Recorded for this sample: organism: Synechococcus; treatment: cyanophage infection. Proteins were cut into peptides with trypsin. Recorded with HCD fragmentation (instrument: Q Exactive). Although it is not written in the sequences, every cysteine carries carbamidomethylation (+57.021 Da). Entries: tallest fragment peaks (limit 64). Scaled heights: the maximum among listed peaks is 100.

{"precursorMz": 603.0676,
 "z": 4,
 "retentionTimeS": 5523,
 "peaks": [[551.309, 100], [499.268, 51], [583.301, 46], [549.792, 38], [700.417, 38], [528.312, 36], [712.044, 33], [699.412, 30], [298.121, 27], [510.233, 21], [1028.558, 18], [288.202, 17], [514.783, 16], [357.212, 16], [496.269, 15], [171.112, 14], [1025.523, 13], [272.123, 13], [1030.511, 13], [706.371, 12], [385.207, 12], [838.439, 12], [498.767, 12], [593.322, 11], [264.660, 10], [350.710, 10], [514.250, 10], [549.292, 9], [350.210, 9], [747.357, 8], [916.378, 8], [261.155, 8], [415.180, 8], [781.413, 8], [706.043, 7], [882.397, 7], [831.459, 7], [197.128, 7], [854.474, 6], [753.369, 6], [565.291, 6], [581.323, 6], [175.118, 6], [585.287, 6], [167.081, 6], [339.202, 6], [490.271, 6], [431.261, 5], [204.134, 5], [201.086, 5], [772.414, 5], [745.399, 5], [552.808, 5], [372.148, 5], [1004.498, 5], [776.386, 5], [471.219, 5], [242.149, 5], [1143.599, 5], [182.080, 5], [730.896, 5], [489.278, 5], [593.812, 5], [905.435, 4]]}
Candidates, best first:
#1 AVAIMK(glut)ASATAHIGETNTPGLGGK, probability 40%
Observed mass: 2408.241 Da
Explained peaks:
- 204.134: y(2)
- 261.155: y(3)
- 431.261: y(5)
- 528.312: y(6)
- 264.660: y(6)++
- 1030.511: y(11)
- 1143.599: y(12)
- 171.112: b(2)
- 242.149: b(3)
- 357.212: y(4)-NH3